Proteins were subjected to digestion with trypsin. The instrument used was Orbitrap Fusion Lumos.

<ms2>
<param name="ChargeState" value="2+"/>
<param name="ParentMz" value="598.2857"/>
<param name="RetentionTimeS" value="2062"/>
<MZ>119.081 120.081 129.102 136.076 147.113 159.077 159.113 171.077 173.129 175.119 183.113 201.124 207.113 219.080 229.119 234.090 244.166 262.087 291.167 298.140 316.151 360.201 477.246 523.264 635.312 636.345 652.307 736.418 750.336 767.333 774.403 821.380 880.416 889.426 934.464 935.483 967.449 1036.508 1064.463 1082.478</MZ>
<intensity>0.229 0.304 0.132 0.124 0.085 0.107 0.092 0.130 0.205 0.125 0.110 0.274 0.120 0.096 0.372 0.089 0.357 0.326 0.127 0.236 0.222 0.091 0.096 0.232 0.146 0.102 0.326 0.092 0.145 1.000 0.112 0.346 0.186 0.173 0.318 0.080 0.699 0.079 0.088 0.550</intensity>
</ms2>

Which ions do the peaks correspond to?
175.12  y_1
360.20  y_3
523.26  y_4
652.31  y_5
767.33  y_6
880.42  y_7
967.45  y_8
1082.48  y_9
229.12  b_2
316.15  b_3
1064.46  y_9-18
298.14  b_3-18
201.12  a_2
136.08  imm(Y)

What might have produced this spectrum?
IN[+0.9840]SIDEYANR (confidence 0.99)

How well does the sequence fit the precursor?
The computed m/z is 598.2831; the error is therefore +4.3 ppm.

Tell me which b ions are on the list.
b2 and b3.